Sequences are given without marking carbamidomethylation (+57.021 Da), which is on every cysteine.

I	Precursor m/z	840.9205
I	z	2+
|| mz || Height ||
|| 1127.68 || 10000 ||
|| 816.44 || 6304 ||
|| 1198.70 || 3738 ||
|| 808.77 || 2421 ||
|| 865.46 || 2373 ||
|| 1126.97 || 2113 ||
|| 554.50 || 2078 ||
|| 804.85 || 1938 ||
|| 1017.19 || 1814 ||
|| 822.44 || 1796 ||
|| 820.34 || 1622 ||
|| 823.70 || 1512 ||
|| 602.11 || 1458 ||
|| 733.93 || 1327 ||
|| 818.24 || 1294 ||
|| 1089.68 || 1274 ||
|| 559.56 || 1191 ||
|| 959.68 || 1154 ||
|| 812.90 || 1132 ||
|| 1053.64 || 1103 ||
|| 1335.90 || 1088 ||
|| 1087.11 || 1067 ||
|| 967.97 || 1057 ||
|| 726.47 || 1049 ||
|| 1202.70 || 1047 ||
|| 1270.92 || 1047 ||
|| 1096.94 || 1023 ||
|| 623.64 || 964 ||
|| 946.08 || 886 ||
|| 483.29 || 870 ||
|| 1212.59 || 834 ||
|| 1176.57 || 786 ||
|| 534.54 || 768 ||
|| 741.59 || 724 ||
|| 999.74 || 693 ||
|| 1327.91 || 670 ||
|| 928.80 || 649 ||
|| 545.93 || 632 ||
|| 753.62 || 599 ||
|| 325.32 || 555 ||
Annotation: 816.44 (y8); 1127.68 (y11); 1198.70 (y12); 1327.91 (y13); 483.29 (b4); 554.50 (b5); 865.46 (b8); 1176.57 (b11-H2O)
Ranking:
  (+26)-VDIEAPDVSLEGPEGK (outside chance)
Precursor neutral mass: 1679.826 Da

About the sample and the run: The sample analysed here came from Homo sapiens. Sample conditions: strain: MCF-7; material: cells; extract: immunoprecipitate, in-gel trypsin digest. The protease used was trypsin. Fragment m/z values are accurate only to about 0.5.